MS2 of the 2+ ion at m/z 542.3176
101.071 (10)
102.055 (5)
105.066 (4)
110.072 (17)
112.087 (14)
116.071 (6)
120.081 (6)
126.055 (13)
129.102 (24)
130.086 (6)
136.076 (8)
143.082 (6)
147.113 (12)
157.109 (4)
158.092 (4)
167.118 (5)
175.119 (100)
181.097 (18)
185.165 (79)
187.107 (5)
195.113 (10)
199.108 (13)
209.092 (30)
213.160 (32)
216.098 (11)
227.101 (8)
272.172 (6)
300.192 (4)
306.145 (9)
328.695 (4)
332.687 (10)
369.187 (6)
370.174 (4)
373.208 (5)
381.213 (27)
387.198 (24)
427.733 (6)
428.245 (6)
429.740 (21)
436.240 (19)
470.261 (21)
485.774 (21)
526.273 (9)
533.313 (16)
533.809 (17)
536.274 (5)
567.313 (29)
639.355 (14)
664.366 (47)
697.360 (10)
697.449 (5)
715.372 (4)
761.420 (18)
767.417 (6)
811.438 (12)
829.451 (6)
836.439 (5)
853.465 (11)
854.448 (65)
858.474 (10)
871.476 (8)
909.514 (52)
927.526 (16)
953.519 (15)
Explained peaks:
175.119: y1
185.165: a2
854.448: y7-NH3
909.514: b8
213.160: b2
387.198: y3
485.774: y8²⁺
436.240: y7²⁺
533.809: p-NH3²⁺
533.313: p-H2O²⁺
953.519: y8-NH3
639.355: y5-NH3
112.087: imm(R-NH3)
853.465: y7-H2O
216.098: SQ internal
101.071: imm(Q)
526.273: y4-NH3
871.476: y7
369.187: y3-H2O
767.417: y6-NH3
428.245: b4
187.107: VS internal
370.174: y3-NH3
328.695: y5²⁺
300.192: b3
158.092: y1-NH3
157.109: y1-H2O
Ranked matches:
1. IVSQIRPDR, 98%
Modified residues: none | Formula: C46H82N16O14 | Monoisotopic mass: 1082.6196 Da | Explained intensity: 55% | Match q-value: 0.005

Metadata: Sample: Drosophila melanogaster. Digestion enzyme: trypsin. The spectra come from Q Exactive, and fragmentation was by HCD.